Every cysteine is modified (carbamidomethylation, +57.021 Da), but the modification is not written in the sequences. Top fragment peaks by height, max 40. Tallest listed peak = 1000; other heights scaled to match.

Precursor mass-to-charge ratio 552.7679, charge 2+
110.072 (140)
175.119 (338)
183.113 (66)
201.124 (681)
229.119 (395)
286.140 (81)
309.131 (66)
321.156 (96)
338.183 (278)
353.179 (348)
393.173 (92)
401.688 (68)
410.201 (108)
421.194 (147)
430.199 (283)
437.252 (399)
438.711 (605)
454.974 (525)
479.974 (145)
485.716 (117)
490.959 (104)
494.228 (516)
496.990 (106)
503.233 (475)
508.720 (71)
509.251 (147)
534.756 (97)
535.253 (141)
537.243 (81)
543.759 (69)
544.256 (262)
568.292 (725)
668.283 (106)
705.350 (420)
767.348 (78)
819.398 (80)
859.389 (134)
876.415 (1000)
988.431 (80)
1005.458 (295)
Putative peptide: VEGNHMVYR, probability 99%
Modifications: none
Theoretical neutral mass: 1103.5182 Da
Error: +2.7 ppm
Matched intensity: 84%
Backbone bonds with an ion: 8 of 8
From protein: Cytohesin-2 (CYTH2, Q99418)
Observed mass: 1103.521 Da
Order not shown by the fragments: none
Assigned peaks:
110.07,H immonium
175.12,y1
201.12,a2
229.12,b2
286.14,b3
309.13,int GNH
321.16,y2-NH3
338.18,y2
353.18,y5++
401.69,y6-NH3++
410.20,y6++
430.20,y7-NH3++
437.25,y3
438.71,y7++
494.23,y8-H2O++
503.23,y8++
509.25,a5
537.24,b5
543.76,prec-H2O++
544.26,prec-NH3++
568.29,y4
668.28,b6
705.35,y5
767.35,b7
819.40,y6
859.39,y7-NH3
876.42,y7
988.43,y8-NH3
1005.46,y8

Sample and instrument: The biological material was derived from Homo sapiens. Which fragmentation method? HCD.